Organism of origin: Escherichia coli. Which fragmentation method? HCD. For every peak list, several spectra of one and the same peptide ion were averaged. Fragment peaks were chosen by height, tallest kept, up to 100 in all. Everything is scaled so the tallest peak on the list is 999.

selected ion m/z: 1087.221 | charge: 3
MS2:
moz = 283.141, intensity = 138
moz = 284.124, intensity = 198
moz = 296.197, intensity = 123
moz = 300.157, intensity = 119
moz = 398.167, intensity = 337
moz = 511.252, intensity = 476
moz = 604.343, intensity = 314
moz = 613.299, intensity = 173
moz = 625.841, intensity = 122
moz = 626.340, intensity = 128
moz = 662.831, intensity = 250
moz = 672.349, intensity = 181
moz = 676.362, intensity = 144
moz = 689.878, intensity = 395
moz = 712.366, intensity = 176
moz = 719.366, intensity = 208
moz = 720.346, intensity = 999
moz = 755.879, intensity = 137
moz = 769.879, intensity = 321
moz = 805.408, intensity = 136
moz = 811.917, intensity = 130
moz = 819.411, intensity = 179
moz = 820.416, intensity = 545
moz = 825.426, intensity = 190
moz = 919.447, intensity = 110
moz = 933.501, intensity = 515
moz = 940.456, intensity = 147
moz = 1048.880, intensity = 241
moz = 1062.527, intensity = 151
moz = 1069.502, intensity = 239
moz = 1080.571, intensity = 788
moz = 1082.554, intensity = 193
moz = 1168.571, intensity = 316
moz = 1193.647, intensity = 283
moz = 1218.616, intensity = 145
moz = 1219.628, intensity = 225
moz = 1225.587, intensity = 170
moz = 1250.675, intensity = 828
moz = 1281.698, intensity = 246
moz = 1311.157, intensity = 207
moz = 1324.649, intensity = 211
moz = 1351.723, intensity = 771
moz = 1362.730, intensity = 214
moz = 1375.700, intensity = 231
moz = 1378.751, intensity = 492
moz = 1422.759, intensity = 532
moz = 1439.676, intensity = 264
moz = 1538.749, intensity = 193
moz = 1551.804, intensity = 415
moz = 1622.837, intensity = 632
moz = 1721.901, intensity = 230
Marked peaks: 604.343: y5; 719.366: y6; 820.416: y7; 933.501: y8; 1080.571: y9; 1193.647: y10; 1250.675: y11; 625.841: y11 2+; 1351.723: y12; 676.362: y12 2+; 1422.759: y13; 1551.804: y14; 1622.837: y15; 811.917: y15 2+; 1721.901: y16; 1311.157: y24 2+; 1048.880: y29 3+; 284.124: b3; 398.167: b4; 511.252: b5; 825.426: b7; 940.456: b8; 1069.502: b9; 1168.571: b10; 1225.587: b11; 613.299: b11 2+; 1324.649: b12; 662.831: b12 2+; 1439.676: b13; 720.346: b13 2+; 1538.749: b14; 769.879: b14 2+; 819.411: b15 2+; 919.447: b17 2+; 283.141: int(PAN); 300.157: int(VAE); 626.340: y11 2+ M+1
Top candidate: DPANLKWDEVGVDVVAEATGLFLTDETARK
Match probability: 99%
Modified residues: none; Theoretical neutral mass: 3258.6408 Da; Explained intensity: 80%; Backbone bonds with an ion: 24 of 29; Protein: Glyceraldehyde-3-phosphate dehydrogenase A (gapA, P0A9B2); Position in protein: 79-108; Order taken from the database: P2-A3, E26-K30